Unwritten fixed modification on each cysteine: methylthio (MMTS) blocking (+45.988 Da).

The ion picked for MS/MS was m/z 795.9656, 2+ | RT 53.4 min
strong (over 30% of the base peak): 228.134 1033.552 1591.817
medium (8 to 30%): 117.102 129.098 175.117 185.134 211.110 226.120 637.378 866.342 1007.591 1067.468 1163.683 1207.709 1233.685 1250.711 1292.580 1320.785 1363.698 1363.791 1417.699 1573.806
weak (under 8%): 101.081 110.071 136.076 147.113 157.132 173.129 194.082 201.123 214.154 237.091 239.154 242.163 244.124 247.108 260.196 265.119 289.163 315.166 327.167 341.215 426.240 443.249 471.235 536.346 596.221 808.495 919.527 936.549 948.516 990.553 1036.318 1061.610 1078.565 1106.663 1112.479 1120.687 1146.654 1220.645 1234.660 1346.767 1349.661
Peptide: VQISGVAQK[+43.0058]TYLLK
Certainty: fairly high
Modified residues: carbamylation on K9
Elemental formula: C72H123N19O21
Mass error: +1.6 ppm
Intensity explained: 37%
Cleavages seen: 10 of 13
Neutral mass: 1589.917 Da
Peak assignments:
imm. Y: 136.076
y1: 147.113
b2-NH3: 211.110
b2: 228.134
y2: 260.196
int SGVA: 315.166
b3: 341.215
y4: 536.346
b7-H2O: 637.378
y6: 808.495
y7-NH3: 919.527
y7: 936.549
y8-NH3: 990.553
y8: 1007.591
y9: 1106.663
y10-NH3: 1146.654
y10: 1163.683
y11-NH3: 1233.685
y11: 1250.711
y12-NH3: 1346.767
y12: 1363.791

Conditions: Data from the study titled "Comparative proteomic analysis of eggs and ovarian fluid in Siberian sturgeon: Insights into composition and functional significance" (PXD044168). The material is from Acipenser baerii. The sample was digested using trypsin. Tandem mass spectra were obtained on Orbitrap Exploris 480.